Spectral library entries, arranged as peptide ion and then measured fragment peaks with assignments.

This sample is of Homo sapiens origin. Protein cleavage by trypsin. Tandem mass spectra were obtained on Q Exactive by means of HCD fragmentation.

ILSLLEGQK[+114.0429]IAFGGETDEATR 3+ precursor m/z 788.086
101.07 37 imm Q
110.07 120
120.08 438 imm F
129.10 37
136.08 485
143.12 79
171.11 44
173.13 84
175.12 134 y1
187.07 36
191.12 36
199.18 430 a2
201.12 132
227.18 273 b2
235.11 60
235.14 38
243.13 55
246.16 591
251.15 37
263.10 142
296.20 190 b3-H2O
302.41 49
314.21 216 b3
320.17 39
322.65 111
334.14 81
338.18 115
347.21 63 y3
356.23 43
371.18 363
399.15 38
399.30 40 a4
409.28 58 b4-H2O
418.21 93
425.24 44
427.26 45 K[+114.0429]IA internal
427.29 53 b4
428.23 57 GQK[+114.0429] internal
433.21 36
451.27 51
476.25 124 y4
496.21 76
499.27 39
513.27 36
522.30 82
541.31 53 GQK[+114.0429]I internal
591.27 51 y5
644.30 156
682.33 51
692.32 113 y6
723.34 44
724.33 42
741.35 999
840.42 123
878.39 113 y8
911.44 157
935.41 337 y9
1003.49 76
1024.53 59
1025.53 102
1082.48 194 y10
1153.52 268 y11
1266.60 79 y12
1358.67 40
Est. probability: 90%